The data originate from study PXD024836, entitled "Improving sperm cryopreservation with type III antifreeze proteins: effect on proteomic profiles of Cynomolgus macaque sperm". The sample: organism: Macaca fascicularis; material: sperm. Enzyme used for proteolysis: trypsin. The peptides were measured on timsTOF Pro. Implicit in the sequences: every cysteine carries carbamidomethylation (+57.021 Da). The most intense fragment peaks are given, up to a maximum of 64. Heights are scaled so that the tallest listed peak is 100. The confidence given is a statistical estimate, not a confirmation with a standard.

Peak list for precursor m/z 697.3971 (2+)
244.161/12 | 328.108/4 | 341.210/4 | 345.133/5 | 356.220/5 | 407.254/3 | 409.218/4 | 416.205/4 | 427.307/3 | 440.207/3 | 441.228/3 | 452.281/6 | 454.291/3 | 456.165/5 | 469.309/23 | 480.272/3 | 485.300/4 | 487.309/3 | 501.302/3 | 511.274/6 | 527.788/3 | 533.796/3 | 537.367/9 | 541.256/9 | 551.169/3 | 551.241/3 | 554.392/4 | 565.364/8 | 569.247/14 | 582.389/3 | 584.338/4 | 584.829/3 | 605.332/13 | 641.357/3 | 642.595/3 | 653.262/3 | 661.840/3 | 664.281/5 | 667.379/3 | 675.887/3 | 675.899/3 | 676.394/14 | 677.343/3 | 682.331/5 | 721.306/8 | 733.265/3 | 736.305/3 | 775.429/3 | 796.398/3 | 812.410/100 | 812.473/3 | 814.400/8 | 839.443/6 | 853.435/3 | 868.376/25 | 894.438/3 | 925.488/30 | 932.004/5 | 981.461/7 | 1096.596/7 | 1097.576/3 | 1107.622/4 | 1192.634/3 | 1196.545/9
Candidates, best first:
  LAIK[Carbamyl]LPDDQIPK	about even
Precursor neutral mass: 1392.780 Da
Fragment matches:
244.161	y2
328.108	internal PDD
452.281	b4-NH3
456.165	internal PDDQ
469.309	b4
485.300	y4
554.392	a5
565.364	b5-NH3
569.247	internal PDDQI
582.389	b5
605.332	y10++
812.410	y7
925.488	y8
1096.596	y9
1192.634	y10-NH3